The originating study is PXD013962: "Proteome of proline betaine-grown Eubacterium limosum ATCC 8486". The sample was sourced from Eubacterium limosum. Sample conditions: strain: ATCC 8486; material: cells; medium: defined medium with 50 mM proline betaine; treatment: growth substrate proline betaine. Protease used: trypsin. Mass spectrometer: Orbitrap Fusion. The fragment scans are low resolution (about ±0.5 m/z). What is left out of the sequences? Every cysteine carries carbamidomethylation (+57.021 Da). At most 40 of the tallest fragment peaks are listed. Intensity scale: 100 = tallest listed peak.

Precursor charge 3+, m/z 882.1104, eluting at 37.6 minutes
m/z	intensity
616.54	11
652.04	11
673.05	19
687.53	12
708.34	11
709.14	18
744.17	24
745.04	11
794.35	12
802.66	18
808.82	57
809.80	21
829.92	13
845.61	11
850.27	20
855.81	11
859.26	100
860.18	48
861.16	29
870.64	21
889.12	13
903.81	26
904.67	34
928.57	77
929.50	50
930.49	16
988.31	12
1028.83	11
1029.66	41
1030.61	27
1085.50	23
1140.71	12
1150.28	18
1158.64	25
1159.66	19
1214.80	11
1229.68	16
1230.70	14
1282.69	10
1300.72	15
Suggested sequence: TTHYIGDAICLVAAETPEILEEAK
Conf.: highly likely
Chemical formula: C116H186N28O40S
Calculated monoisotopic mass: 2643.3102 Da
Precursor error: -0.3 ppm
Matched intensity: 56%
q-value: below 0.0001
Residues the ladder does not order: T1-V12, P17-I19, L20-K24
Assignments: 673.05 is b12++, 708.34 is b13++, 744.17 is b14++, 808.82 is b15++, 859.26 is b16++, 928.57 is y8, 929.50 is y8 isotope, 1028.83 is b19++, 1029.66 is y9, 1030.61 is y9 isotope, 1140.71 is b21-H2O++ or y10-H2O, 1158.64 is y10, 1159.66 is y10 isotope, 1229.68 is y11, 1230.70 is y11 isotope, 1282.69 is y12-H2O, 1300.72 is y12